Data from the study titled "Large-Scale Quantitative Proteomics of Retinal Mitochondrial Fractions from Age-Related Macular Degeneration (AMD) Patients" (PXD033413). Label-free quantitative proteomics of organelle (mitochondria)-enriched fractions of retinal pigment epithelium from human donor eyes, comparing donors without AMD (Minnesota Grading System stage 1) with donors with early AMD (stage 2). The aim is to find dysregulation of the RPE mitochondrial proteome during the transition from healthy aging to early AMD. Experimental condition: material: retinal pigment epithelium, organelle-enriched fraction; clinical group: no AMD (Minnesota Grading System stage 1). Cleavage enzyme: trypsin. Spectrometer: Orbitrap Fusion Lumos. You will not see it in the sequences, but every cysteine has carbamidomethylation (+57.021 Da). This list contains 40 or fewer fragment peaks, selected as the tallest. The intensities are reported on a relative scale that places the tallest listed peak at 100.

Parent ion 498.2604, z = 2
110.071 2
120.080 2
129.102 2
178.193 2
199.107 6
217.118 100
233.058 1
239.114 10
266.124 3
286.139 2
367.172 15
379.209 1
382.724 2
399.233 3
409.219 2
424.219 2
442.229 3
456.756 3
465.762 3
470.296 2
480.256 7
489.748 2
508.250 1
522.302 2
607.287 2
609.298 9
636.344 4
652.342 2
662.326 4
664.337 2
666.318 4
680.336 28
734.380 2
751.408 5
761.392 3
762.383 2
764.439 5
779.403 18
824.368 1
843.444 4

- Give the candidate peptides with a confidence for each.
  THQIEAVPT, probability 99%

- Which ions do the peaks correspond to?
  110.071 [imm(H)]; 199.107 [y2-H2O]; 217.118 [y2]; 239.114 [b2]; 266.124 [int(HQ)]; 367.172 [b3]; 379.209 [int(HQI)]; 442.229 [int(QIEA)]; 480.256 [b4]; 489.748 [precursor-NH3^2]; 508.250 [int(HQIE)]; 609.298 [b5]; 652.342 [a6]; 662.326 [b6-H2O]; 680.336 [b6]; 751.408 [a7]; 761.392 [b7-H2O]; 762.383 [b7-NH3]; 779.403 [b7]

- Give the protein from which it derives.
  Sterol carrier protein 2 (SCP2, P22307), residues 416 to 424.

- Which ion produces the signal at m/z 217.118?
  The signal at m/z 217.118 is annotated y2: the last 2 residues (PT), charge 1+.

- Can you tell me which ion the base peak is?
  The peak at m/z 217.118 belongs to y2, i.e. the last 2 residues (PT), charge 1+.

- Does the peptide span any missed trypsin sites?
  Zero.